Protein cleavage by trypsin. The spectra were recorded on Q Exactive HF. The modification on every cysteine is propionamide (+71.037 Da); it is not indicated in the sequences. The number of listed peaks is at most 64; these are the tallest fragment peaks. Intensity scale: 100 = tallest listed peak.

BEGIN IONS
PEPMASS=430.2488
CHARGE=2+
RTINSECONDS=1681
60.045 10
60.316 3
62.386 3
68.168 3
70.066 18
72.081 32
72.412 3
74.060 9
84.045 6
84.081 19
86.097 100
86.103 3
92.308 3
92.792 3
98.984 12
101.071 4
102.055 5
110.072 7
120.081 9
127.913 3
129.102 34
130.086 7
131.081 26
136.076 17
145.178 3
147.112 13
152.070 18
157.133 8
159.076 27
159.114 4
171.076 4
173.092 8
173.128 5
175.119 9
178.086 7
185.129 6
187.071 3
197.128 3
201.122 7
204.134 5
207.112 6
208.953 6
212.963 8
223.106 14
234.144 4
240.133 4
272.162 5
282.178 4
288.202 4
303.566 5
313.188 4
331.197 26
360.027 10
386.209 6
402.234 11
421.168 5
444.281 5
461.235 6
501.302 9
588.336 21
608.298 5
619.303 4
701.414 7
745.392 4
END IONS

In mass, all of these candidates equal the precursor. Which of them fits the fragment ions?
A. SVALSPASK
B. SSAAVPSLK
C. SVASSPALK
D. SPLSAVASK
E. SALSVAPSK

Candidate E.

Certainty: very high
Fragment ions:
m/z 60.045: a_1
m/z 70.066: imm. P
m/z 72.081: imm. V
m/z 84.081: imm. K-NH3
m/z 86.097: imm. L/I
m/z 129.102: y_1-H2O
m/z 130.086: y_1-NH3
m/z 131.081: a_2
m/z 147.112: y_1
m/z 157.133: int(AL-CO)
m/z 159.076: b_2
m/z 173.128: int(LS-CO)
m/z 185.129: int(AL)
m/z 201.122: int(LS)
m/z 234.144: y_2
m/z 272.162: b_3
m/z 313.188: y_3-H2O
m/z 331.197: y_3
m/z 402.234: y_4
m/z 501.302: y_5
m/z 588.336: y_6
m/z 701.414: y_7